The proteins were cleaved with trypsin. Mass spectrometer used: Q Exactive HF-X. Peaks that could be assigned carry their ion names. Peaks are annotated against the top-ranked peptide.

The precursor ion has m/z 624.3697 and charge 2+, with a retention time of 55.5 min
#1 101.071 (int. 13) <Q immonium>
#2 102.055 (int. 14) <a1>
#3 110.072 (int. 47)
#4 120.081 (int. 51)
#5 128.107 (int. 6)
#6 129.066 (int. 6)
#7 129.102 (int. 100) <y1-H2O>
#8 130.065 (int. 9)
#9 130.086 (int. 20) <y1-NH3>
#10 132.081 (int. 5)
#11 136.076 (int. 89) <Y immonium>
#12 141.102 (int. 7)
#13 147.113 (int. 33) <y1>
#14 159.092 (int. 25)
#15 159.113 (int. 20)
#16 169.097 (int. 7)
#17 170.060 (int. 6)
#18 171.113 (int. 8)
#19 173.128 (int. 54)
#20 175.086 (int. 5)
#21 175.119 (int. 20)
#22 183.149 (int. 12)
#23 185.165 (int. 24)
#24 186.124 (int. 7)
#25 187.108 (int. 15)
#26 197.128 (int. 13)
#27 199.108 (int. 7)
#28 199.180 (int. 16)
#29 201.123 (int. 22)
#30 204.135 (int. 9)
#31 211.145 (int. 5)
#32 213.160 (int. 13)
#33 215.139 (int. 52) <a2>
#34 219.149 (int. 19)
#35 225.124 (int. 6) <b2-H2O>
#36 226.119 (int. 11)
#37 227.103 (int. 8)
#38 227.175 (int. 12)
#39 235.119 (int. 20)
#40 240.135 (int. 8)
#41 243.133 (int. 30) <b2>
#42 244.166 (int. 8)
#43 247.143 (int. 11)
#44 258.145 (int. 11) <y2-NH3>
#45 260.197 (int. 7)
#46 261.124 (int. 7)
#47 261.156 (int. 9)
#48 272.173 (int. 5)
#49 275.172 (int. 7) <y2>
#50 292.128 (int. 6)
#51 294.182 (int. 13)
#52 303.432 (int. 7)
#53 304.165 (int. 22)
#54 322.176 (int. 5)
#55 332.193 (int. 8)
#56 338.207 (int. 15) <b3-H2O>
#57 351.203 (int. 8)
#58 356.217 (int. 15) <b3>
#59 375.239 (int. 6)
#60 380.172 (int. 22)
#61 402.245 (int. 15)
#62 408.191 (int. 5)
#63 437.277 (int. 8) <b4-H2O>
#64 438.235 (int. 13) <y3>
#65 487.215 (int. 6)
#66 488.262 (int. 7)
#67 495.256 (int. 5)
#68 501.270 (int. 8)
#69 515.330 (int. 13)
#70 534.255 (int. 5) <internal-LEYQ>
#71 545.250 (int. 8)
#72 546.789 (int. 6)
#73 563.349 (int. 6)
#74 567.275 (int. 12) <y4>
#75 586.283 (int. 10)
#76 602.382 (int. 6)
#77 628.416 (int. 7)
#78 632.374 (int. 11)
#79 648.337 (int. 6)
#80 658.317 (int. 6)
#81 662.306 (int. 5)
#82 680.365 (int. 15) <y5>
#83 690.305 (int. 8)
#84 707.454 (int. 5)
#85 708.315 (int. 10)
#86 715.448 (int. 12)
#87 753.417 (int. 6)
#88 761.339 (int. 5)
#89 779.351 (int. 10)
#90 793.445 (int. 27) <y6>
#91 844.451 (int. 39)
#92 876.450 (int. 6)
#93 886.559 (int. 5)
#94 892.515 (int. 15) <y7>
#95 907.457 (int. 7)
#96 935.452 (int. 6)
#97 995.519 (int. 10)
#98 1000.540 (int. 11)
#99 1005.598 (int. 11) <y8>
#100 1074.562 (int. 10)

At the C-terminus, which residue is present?
The residue is lysine (K).

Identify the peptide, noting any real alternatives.
EILVLLEYQK
Assignment confidence: 99%